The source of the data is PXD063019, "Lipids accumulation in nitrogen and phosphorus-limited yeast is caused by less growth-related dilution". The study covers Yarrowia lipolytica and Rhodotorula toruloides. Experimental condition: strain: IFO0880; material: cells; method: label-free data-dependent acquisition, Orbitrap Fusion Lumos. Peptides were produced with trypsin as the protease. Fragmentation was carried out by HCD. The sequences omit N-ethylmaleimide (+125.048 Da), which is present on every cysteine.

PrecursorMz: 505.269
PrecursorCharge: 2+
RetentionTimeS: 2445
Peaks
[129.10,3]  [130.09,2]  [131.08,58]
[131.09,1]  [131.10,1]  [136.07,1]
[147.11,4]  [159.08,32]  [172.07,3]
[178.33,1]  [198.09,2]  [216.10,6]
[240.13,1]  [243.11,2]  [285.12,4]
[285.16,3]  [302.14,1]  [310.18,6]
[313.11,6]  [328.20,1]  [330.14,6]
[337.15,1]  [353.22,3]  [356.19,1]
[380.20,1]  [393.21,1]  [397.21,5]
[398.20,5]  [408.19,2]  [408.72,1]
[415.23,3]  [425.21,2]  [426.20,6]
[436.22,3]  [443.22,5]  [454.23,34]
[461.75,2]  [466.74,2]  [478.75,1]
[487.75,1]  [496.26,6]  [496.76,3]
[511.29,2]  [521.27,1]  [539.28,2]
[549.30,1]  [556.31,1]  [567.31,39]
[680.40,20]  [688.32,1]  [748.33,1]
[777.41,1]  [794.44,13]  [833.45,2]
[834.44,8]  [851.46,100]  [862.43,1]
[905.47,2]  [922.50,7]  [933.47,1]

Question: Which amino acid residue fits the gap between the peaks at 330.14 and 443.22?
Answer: Observed difference: 113.08. Matching residue: leucine or isoleucine (L/I). Residue mass: 113.08.

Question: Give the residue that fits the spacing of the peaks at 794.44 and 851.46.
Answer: Gap: 57.02 | Match: glycine (G) | Residue mass: 57.02

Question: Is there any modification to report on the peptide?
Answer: No.

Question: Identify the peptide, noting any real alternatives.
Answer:
- SAGNLLGSYK (0.99)

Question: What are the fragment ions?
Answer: 129.10 [y1-H2O]; 130.09 [y1-NH3]; 131.08 [a2]; 136.07 [Imm-Y]; 147.11 [y1]; 159.08 [b2]; 172.07 [internal-GN]; 198.09 [b3-H2O]; 216.10 [b3]; 243.11 [internal-AGN]; 285.16 [internal-GNL]; 302.14 [a4]; 310.18 [y2]; 313.11 [b4-NH3]; 330.14 [b4]; 356.19 [internal-AGNL]; 397.21 [y3]; 415.23 [a5]; 425.21 [b5-H2O]; 426.20 [b5-NH3]; 436.22 [y4-H2O]; 443.22 [b5]; 454.23 [y4]; 461.75 [y9 2+]; 496.26 [precursor-H2O 2+]; 496.76 [precursor-NH3 2+]; 539.28 [b6-NH3]; 549.30 [y5-H2O]; 556.31 [b6]; 567.31 [y5]; 680.40 [y6]; 777.41 [y7-NH3]; 794.44 [y7]; 833.45 [y8-H2O]; 834.44 [y8-NH3]; 851.46 [y8]; 905.47 [y9-NH3]; 922.50 [y9]

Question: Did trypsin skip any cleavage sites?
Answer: The peptide contains none.

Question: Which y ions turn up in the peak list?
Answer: y1, y2, y3, y4, y5, y6, y7, y8 and y9.